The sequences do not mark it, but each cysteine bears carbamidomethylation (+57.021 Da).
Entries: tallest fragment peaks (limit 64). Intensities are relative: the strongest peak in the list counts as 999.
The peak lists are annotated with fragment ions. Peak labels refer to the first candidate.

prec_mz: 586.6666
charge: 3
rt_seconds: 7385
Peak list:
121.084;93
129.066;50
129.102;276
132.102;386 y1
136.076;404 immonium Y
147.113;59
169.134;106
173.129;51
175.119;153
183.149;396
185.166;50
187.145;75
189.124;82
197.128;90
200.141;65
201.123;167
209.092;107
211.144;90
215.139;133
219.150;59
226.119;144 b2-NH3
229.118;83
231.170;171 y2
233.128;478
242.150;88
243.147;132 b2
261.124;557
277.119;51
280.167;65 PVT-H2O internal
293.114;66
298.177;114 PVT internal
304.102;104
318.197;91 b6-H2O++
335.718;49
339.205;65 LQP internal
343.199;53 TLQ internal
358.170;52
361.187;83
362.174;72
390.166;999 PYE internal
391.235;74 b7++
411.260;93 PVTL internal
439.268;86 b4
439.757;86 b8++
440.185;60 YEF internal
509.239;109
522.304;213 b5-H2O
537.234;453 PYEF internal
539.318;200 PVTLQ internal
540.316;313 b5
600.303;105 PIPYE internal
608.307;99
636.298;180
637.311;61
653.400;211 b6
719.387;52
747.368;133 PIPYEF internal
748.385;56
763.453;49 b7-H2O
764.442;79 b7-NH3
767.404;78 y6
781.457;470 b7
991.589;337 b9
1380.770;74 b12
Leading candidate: NKPVTLQPIPYEFVI
ID confidence: 99%
Alternatives: none
Modifications: none
Molecular formula: C85H132N18O22
Calculated mass: 1756.9764 Da
Explained intensity: 57%
Protein: Large ribosomal subunit protein eL21 (NEMVEDRAFT_v1g237086, A7SBD1)
Location: 146-160
Protein's organism: Nematostella vectensis

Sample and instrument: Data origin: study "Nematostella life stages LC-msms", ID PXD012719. The sample analysed here came from Nematostella vectensis. The proteins were cleaved with trypsin. Mass spectrometer Q Exactive, fragmentation HCD.